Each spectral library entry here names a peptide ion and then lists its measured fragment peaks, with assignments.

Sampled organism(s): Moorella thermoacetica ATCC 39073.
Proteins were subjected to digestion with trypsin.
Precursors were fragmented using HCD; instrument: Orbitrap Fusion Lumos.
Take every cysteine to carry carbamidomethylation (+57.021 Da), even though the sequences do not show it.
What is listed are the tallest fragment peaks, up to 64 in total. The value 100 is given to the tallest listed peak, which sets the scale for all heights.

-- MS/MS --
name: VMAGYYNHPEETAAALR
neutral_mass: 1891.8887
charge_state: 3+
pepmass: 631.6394
m/z (Th),I %,ion
110.072,8,Imm-H
129.103,4,
136.076,17,Imm-Y
147.113,3,
155.118,53,
175.092,4,
175.119,13,y1
178.240,6,
178.259,3,
183.150,3,
203.103,6,internal ET-CO
203.121,55,a2
211.144,3,
231.097,17,internal ET
231.117,15,b2
252.108,4,internal NH
286.142,3,
292.129,7,internal AGY
302.153,3,b3
415.172,4,internal YNH
427.201,3,
447.256,3,
454.229,4,
457.279,4,
459.758,4,
479.255,4,y9++
501.315,3,y5
538.781,5,y10-H2O++
547.784,9,y10++
574.778,6,
575.278,7,
587.278,3,
602.360,5,y6
604.804,7,y11++
607.263,6,
622.817,3,
635.256,4,
661.272,5,
662.291,3,
677.826,3,y12-NH3++
678.302,11,
686.336,9,y12++
706.295,11,
731.407,6,y7
767.866,6,y13++
787.866,4,y14-NH3++
788.366,4,y14-NH3++ 13C
796.380,20,y14++
808.411,6,
809.387,3,
823.383,11,y15-NH3++
831.898,48,y15++
837.337,2,
860.450,6,y8
863.404,6,
897.417,8,y16++
897.920,10,y16++ 13C
918.506,20,
923.436,4,
957.501,100,y9
1051.492,3,
1094.561,13,y10
1208.592,8,y11
1371.657,2,y12
Estimated confidence: firm

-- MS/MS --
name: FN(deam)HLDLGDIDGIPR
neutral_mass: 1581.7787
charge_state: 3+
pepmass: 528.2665
m/z (Th),I %,ion
110.072,8,Imm-H
120.081,12,Imm-F
129.102,6,
130.065,20,
136.076,58,
156.077,25,
159.092,7,
170.061,9,
175.119,12,y1
178.249,21,
182.129,9,
183.113,12,
199.072,9,
200.139,18,
201.124,13,
227.115,12,
228.134,9,
229.118,8,
229.155,7,
255.146,14,y2-NH3
272.172,23,y2
279.133,24,
340.198,10,
398.623,10,
400.163,13,b3
407.117,12,
415.131,6,
415.627,8,
416.125,15,
439.273,12,
442.140,6,
442.278,60,y4
455.147,8,
457.202,7,
465.646,8,
474.652,14,
488.650,17,
496.658,8,
497.159,11,
497.656,36,
501.659,9,
506.230,7,
506.659,7,
510.663,18,
513.247,10,b4
519.311,21,
519.669,22,
540.280,6,y5-NH3
552.353,18,
557.305,100,y5
599.359,7,
610.159,9,
628.275,17,b5
651.312,8,
670.394,8,y6
698.429,7,
715.416,13,
741.356,13,b6
796.244,6,
798.377,8,b7
813.231,10,
828.498,14,
831.242,8,
913.407,55,b8
Estimated confidence: good

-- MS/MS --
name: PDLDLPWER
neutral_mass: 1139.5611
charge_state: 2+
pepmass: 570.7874
m/z (Th),I %,ion
110.072,15,
120.081,10,
129.102,14,
136.076,30,
143.118,4,
147.113,6,
156.077,5,
157.134,6,
159.092,8,Imm-W
171.149,8,
173.129,24,
175.119,30,y1
178.243,22,
183.113,4,
183.149,10,internal LP-CO
185.092,26,a2
185.128,5,
185.165,5,
187.145,9,
197.092,4,
197.129,7,
199.145,9,
199.180,10,
201.124,9,internal DL-CO
207.113,6,
211.145,10,internal LP
213.087,66,b2
215.139,21,
227.176,8,
229.119,6,internal DL
243.133,15,
270.181,8,
272.171,5,
280.166,6,
298.176,5,a3
308.163,6,b3-H2O
310.215,10,
326.172,28,b3
328.224,7,
344.184,12,
356.220,8,
367.161,5,
368.161,9,
386.174,6,
395.200,5,
423.190,8,b4-H2O
439.257,16,internal LDLP
441.198,43,b4
457.269,11,
472.289,6,
490.242,7,y3
526.293,14,
545.330,4,
554.284,7,b5
587.295,100,y4
700.379,82,y5
701.397,9,
815.405,54,y6
816.425,12,
895.448,6,
928.490,54,y7
939.491,12,
1043.515,70,y8
1112.532,6,
Estimated confidence: firm

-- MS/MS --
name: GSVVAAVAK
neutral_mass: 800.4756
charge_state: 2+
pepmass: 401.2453
m/z (Th),I %,ion
120.081,9,
129.103,30,y1-H2O
130.087,14,y1-NH3
143.118,23,
147.113,33,y1
157.134,32,
158.093,8,
159.113,6,
169.134,8,
171.113,58,
171.149,11,
175.119,58,
185.129,10,
185.165,25,
186.088,6,
197.129,15,
198.124,8,
199.180,10,
213.160,5,
216.134,5,a3
218.150,23,y2
226.119,26,b3-H2O
227.178,5,
242.150,74,
244.129,14,b3
255.145,11,
259.177,7,
262.140,33,
271.177,7,
272.171,15,
283.104,7,
288.135,9,
289.162,5,
299.172,7,
301.115,8,
301.152,8,
313.188,13,
313.225,6,
317.219,10,y3
319.162,80,
341.220,12,
366.251,5,
370.209,6,
384.263,7,
388.257,10,y4
429.210,26,
430.194,52,
435.202,7,
447.220,30,
459.293,31,y5
487.263,17,
517.273,5,
525.268,7,
534.273,7,
558.362,33,y6
560.305,32,
588.311,28,
618.303,32,
631.339,33,
657.435,5,y7
670.351,6,
671.339,7,
688.363,100,
701.394,8,
Estimated confidence: firm

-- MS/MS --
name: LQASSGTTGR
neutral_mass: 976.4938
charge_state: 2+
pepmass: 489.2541
m/z (Th),I %,ion
129.066,3,
129.103,17,
130.087,13,
131.118,25,
147.113,18,
157.097,34,
157.134,7,
158.091,6,y1-NH3
171.113,8,
175.120,29,y1
185.092,19,internal TT-H2O
185.129,6,
199.108,4,
203.103,5,internal TT
208.097,7,
225.124,14,b2-NH3
226.119,5,
230.114,11,
242.150,31,b2
244.130,3,
245.078,3,
248.160,5,
255.145,3,
262.140,16,
268.130,4,
269.126,4,internal QAS-H2O
286.140,5,
287.136,5,internal QAS
313.151,4,
313.188,4,b3
316.162,4,y3-NH3
331.162,3,
333.190,3,y3
343.161,4,
357.177,3,
359.175,4,
361.208,12,
376.224,4,
378.698,4,
414.202,3,
423.708,12,y9-H2O++
432.209,4,
445.236,8,
466.248,5,
471.258,4,
472.254,12,
473.250,4,y5-H2O
491.259,13,y5
535.294,3,
578.290,15,y6
590.316,14,
608.279,4,
647.315,4,y7-H2O
665.322,37,y7
691.363,20,
717.353,12,
718.351,13,y8-H2O
719.344,5,y8-NH3
736.359,100,y8
774.393,4,
792.409,31,
802.394,4,
847.392,16,y9-NH3
864.423,6,y9
Estimated confidence: firm